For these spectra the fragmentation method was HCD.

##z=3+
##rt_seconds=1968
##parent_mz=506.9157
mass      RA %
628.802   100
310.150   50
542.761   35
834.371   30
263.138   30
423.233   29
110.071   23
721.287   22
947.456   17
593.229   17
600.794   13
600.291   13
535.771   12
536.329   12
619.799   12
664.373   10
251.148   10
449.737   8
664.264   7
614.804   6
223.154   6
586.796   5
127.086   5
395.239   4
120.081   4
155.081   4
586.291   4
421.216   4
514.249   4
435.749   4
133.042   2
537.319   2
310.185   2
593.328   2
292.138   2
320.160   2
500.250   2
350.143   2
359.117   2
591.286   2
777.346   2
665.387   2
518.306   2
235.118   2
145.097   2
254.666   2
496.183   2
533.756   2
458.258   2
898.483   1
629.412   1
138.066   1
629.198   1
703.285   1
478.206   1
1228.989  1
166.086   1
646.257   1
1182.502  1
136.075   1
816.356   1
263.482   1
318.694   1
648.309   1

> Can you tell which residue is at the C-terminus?
Phenylalanine, symbol F.

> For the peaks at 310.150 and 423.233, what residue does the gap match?
The gap comes to 113.083. The residue that fits is leucine or isoleucine (L/I), residue mass 113.084.

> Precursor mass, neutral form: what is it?
That works out to 1517.725 Da: (m/z − 1.00728) × 3.

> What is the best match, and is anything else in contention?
{"TAHLIGAPHDGEGPF": 0.99}

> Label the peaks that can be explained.
166.086: y1; 263.138: y2; 320.160: y3; 310.150: b3; 423.233: b4; 664.373: b7; 898.483: b9; 535.771: b11^2; 600.291: b12^2; 628.802: b13^2; 155.081: b2-H2O; 292.138: b3-H2O; 518.306: b5-H2O; 591.286: b12-H2O^2; 619.799: b13-H2O^2; 145.097: a2; 395.239: a4; 223.154: internal HL-CO; 235.118: internal PH; 251.148: internal HL; 350.143: internal PHD; 359.117: internal DGEG; 593.229: internal PHDGEG; 110.071: imm. H; 120.081: imm. F; 600.794: b12^2 iso1

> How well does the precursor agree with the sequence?
The m/z should be 506.9160 in theory, so the error is -0.7 ppm.

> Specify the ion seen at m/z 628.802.
m/z 628.802 is labelled b13^2, which refers to the first 13 residues (TAHLIGAPHDGEG), charge 2+.

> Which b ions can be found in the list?
b3, b4, b7, b9, b11, b12 and b13.